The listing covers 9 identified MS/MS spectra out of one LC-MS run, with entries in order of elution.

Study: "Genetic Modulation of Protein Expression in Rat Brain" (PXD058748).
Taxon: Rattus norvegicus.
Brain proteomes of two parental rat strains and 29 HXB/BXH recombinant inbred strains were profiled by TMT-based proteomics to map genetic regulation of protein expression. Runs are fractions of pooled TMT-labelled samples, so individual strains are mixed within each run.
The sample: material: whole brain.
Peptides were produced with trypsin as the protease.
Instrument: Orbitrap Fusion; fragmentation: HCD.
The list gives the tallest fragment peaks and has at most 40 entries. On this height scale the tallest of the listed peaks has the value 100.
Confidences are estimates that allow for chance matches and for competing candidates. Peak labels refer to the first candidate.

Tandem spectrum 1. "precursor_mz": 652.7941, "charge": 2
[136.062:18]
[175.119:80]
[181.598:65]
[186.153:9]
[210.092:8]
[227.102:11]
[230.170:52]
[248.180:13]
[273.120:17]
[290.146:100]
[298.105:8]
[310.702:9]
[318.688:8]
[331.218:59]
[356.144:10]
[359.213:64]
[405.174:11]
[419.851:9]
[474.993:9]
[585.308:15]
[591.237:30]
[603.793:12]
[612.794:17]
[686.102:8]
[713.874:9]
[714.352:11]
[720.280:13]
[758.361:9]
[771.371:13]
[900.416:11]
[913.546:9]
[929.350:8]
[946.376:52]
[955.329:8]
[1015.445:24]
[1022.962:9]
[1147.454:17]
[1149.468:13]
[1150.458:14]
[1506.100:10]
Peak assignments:
y1: 175.119
y2: 290.146
y3: 405.174
y5: 591.237
y6: 720.280
y8: 946.376
b1: 359.213
b3: 585.308
b4: 714.352
b5: 771.371
b6: 900.416
b7: 1015.445
y2-NH3: 273.120
y8-NH3: 929.350
a1: 331.218
int(PE): 227.102
int(PEE): 356.144
intact tag: 230.170
Candidate: [TMT6plex]-EPEEGEDDR
Confidence: near certain
Precursor mass error: +0.4 ppm | Share of listed intensity explained: 67% | Cleavages seen: 7 of 8 | Protein's organism: Rattus norvegicus | Order not shown by the fragments: P2-E3

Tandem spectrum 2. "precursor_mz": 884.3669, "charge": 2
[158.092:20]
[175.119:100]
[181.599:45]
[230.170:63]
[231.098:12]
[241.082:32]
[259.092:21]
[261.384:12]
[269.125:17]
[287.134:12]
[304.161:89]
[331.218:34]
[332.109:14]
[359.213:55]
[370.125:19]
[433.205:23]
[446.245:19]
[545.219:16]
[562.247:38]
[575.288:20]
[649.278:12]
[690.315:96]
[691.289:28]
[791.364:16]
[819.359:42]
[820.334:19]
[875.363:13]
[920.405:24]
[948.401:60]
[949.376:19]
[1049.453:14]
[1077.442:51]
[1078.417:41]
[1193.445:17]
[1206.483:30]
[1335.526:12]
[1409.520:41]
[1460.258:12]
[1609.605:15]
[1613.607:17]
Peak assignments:
y1: 175.119
y2: 304.161
y3: 433.205
y4: 562.247
y5: 691.289
y6: 820.334
y7: 949.376
y8: 1078.417
y9: 1193.445
y11: 1409.520
b1: 359.213
b2: 446.245
b3: 575.288
b4: 690.315
b5: 819.359
b6: 948.401
b7: 1077.442
b8: 1206.483
b9: 1335.526
y1-NH3: 158.092
y2-NH3: 287.134
y4-NH3: 545.219
a1: 331.218
a5: 791.364
a6: 920.405
a7: 1049.453
precursor-H2O^2: 875.363
int(EE-CO): 231.098
int(EE-H2O): 241.082
int(EE): 259.092
int(SED): 332.109
intact tag: 230.170
Candidate: [TMT6plex]-ESEDEEEEEEER
Confidence: near certain
Precursor mass error: +1.3 ppm | Share of listed intensity explained: 88% | Cleavages seen: 11 of 11 | Protein's organism: Rattus norvegicus | Order not shown by the fragments: none

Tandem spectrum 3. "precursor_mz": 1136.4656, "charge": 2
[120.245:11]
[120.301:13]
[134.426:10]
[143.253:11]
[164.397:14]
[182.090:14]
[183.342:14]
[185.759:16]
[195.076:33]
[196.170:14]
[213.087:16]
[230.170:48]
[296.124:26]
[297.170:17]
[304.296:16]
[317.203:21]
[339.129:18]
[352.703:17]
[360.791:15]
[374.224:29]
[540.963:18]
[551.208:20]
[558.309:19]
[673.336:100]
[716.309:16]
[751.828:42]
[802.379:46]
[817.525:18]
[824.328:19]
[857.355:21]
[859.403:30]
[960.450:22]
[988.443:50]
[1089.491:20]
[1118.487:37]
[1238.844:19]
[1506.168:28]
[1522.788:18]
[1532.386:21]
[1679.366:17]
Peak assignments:
b1: 317.203
b2: 374.224
b4: 558.309
b5: 673.336
b6: 802.379
b7: 859.403
b8: 988.443
a8: 960.450
intact tag: 230.170
Candidate: [TMT6plex]-SGPSDEGEEEM[Oxidation]EDGTVTNGS
Confidence: very likely
Precursor mass error: -0.2 ppm | Share of listed intensity explained: 38% | Cleavages seen: 7 of 19 | Protein's organism: Rattus norvegicus | Order not shown by the fragments: P3-S4, E9-S20

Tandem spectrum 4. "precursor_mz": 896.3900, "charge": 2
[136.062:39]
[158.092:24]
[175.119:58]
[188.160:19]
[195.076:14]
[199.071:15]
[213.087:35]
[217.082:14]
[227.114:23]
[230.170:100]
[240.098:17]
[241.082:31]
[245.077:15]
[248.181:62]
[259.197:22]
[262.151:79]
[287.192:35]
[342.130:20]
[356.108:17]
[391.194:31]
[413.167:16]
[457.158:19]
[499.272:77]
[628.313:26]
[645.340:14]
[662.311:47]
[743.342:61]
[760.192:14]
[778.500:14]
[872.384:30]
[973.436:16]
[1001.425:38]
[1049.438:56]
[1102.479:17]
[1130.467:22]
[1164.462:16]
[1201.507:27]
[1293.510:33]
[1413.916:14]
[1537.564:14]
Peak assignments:
y1: 175.119
y2: 262.151
y3: 391.194
y6: 662.311
y9: 1049.438
y10: 1164.462
y11: 1293.510
b1: 287.192
b3: 499.272
b4: 628.313
b5: 743.342
b6: 872.384
b7: 1001.425
b8: 1130.467
b9: 1201.507
y1-NH3: 158.092
a1: 259.197
a7: 973.436
a8: 1102.479
int(ES-H2O): 199.071
int(PD): 213.087
int(ES): 217.082
int(DE): 245.077
int(PDE): 342.130
int(PDED): 457.158
intact tag: 230.170
Candidate: [TMT6plex]-GPDEDEEEAAEESR
Confidence: near certain
Precursor mass error: +0.5 ppm | Share of listed intensity explained: 75% | Cleavages seen: 11 of 13 | Protein's organism: Rattus norvegicus | Order not shown by the fragments: P2-D3, A10-E11

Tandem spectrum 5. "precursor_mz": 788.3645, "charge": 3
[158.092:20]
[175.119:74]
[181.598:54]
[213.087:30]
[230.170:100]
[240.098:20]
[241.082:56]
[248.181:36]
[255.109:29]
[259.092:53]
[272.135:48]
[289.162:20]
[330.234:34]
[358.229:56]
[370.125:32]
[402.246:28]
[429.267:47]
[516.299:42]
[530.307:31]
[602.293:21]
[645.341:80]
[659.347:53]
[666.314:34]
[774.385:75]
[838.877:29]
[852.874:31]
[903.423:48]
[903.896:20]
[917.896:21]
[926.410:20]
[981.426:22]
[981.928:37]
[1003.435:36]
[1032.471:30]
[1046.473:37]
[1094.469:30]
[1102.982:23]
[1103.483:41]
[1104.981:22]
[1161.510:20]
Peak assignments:
y1: 175.119
y2: 289.162
y3: 402.246
y4: 530.307
y5: 659.347
y8: 1046.473
y10^2: 666.314
y16^2: 1003.435
b1: 358.229
b2: 429.267
b3: 516.299
b4: 645.341
b5: 774.385
b6: 903.423
b7: 1032.471
b8: 1161.510
b12^2: 852.874
b14^2: 981.426
y1-NH3: 158.092
y2-NH3: 272.135
a1: 330.234
int(EE-H2O): 241.082
int(EE): 259.092
intact tag: 230.170
b14^2 isotope: 981.928
Candidate: [TMT6plex]-QASEEEEEREEEEQLNR
Confidence: near certain
Precursor mass error: -0.3 ppm | Share of listed intensity explained: 72% | Cleavages seen: 14 of 16 | Protein's organism: Rattus norvegicus | Order not shown by the fragments: none

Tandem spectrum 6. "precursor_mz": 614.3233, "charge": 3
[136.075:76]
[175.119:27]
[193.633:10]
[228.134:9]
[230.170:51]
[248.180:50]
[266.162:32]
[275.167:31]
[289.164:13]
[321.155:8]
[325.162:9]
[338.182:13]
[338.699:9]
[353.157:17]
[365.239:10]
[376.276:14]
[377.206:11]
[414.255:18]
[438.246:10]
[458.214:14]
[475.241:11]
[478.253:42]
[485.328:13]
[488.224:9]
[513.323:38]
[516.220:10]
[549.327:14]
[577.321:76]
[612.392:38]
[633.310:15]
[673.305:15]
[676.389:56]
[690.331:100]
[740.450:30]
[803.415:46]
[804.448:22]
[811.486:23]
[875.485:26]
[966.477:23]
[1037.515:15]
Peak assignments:
y1: 175.119
y2: 338.182
y3: 475.241
y5: 633.310
y6: 690.331
y7: 803.415
y8: 966.477
y9: 1037.515
b1: 377.206
b2: 478.253
b3: 577.321
b4: 676.389
b5: 804.448
b6: 875.485
y2-NH3: 321.155
y3-NH3: 458.214
y6-NH3: 673.305
b2-CH4SO: 414.255
b3-CH4SO: 513.323
b4-CH4SO: 612.392
b5-CH4SO: 740.450
b6-CH4SO: 811.486
a3: 549.327
int(VQ): 228.134
int(GGTH): 353.157
immonium Y: 136.075
intact tag: 230.170
Candidate: [TMT6plex]-M[Oxidation]TVVQAYIGGTHYR
Confidence: near certain
Precursor mass error: -1.3 ppm | Share of listed intensity explained: 79% | Cleavages seen: 12 of 13 | Order not shown by the fragments: G10-T11

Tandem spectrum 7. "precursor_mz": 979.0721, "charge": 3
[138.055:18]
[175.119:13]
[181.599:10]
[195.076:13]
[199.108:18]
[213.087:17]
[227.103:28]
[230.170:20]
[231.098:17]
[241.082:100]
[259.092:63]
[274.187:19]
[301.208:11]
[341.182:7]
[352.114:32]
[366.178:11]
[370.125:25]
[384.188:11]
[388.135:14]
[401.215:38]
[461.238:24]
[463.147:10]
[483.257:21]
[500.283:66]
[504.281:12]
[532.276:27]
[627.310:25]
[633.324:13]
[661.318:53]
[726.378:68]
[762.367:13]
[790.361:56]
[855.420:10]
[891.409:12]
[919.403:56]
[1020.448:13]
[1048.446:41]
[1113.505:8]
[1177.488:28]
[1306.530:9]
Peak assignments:
y2: 274.187
y4: 500.283
y6: 726.378
y7: 855.420
y9: 1113.505
b1: 301.208
b2: 461.238
b3: 532.276
b4: 661.318
b5: 790.361
b6: 919.403
b7: 1048.446
b8: 1177.488
b9: 1306.530
y4-NH3: 483.257
a3: 504.281
a4: 633.324
a5: 762.367
a6: 891.409
a7: 1020.448
int(EP-CO): 199.108
int(EP): 227.103
int(EE-CO): 231.098
int(EE-H2O): 241.082
int(EE): 259.092
int(EEE-H2O): 370.125
int(EEE): 388.135
intact tag: 230.170
Candidate: [TMT6plex]-AC[Carbamidomethyl]AEEEEEEEEEEEEEPEPERV
Confidence: near certain
Precursor mass error: +0.7 ppm | Share of listed intensity explained: 81% | Cleavages seen: 14 of 21 | Order not shown by the fragments: P17-E18, P19-E20, R21-V22

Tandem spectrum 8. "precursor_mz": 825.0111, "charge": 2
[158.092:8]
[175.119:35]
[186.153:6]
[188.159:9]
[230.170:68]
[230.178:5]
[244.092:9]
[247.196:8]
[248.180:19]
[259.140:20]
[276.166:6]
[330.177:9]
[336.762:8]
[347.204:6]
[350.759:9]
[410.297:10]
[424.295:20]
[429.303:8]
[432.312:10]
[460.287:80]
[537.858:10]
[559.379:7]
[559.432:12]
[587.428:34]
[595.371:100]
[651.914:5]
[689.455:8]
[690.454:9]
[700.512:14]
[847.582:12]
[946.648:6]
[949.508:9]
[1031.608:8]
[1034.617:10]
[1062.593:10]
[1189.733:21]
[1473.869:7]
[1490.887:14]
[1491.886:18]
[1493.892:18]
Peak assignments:
y1: 175.119
y2: 276.166
y3: 347.204
y4: 460.287
y8: 949.508
y9: 1062.593
b1: 587.428
b2: 700.512
b3: 847.582
b4: 946.648
b5^2: 537.858
b6: 1189.733
b6^2: 595.371
b7^2: 651.914
y1-NH3: 158.092
y2-NH3: 259.140
y3-NH3: 330.177
a1: 559.432
int(QD): 244.092
intact tag: 230.170
Candidate: [TMT6plex]-K[TMT6plex]LFVQDLATR
Confidence: near certain
Precursor mass error: -0.1 ppm | Share of listed intensity explained: 69% | Cleavages seen: 9 of 9 | Protein's organism: Rattus norvegicus | Order not shown by the fragments: none

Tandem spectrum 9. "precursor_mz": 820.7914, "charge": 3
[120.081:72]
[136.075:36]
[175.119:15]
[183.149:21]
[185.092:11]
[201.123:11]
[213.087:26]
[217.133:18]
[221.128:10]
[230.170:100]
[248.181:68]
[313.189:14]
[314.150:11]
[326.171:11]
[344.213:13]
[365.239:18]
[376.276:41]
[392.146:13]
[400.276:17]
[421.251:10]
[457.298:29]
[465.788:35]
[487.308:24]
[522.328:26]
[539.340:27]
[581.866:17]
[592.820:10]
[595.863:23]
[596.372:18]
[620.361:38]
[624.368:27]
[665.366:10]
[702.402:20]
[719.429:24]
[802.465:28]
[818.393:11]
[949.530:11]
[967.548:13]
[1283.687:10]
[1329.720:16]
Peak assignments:
y1: 376.276
y2: 539.340
y3: 702.402
y8: 1283.687
b1: 344.213
b2: 457.298
b3: 620.361
b4: 719.429
b6: 967.548
b5-H2O: 802.465
b6-H2O: 949.530
int(IPD): 326.171
immonium F: 120.081
immonium Y: 136.075
intact tag: 230.170
Candidate: [TMT6plex]-NLYVTFPIPDLQQYYK[TMT6plex]
Confidence: near certain
Precursor mass error: +0.7 ppm | Share of listed intensity explained: 50% | Cleavages seen: 9 of 15 | Protein's organism: Rattus norvegicus | Order not shown by the fragments: T5-F6, P7-I8, P9-Q13